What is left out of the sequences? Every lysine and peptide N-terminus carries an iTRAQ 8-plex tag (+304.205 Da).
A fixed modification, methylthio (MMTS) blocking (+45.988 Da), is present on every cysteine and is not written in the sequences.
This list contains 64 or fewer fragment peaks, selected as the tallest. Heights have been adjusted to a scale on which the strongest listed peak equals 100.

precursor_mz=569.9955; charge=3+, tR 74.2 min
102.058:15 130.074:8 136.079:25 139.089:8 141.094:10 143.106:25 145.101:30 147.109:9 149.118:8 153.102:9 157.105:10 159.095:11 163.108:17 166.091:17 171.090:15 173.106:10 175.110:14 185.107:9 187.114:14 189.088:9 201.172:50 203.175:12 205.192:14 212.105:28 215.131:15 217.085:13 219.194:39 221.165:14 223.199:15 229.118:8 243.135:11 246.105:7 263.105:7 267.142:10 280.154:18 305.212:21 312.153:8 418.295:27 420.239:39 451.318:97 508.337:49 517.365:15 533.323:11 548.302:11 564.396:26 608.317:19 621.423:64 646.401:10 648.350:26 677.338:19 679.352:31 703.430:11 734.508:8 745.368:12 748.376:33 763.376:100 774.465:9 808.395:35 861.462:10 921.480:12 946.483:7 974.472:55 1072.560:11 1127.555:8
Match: DLDDPNLGLK - 99%
Modifications: only the fixed ones
Calculated monoisotopic mass: 1706.9664 Da
Error: -1.0 ppm
Matched intensity: 36%
Backbone bonds with an ion: 8 of 9
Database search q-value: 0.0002
Interpreted peaks: y1 451.318, y2 564.396, y3 621.423, y4 734.508, b1 420.239, b2 533.323, b3 648.350, b4 763.376, b6 974.472, b4-18 745.368, b8-17 1127.555, a6 946.483, whole tag 305.212

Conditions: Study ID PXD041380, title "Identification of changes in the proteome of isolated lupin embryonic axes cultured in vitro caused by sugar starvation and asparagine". Species in the dataset: Lupinus albus and Lupinus mutabilis. Recorded for this sample: material: embryonic axes; time: 96 h in vitro culture; medium: Heller medium. Protease for the digest: trypsin. MS used: Q Exactive.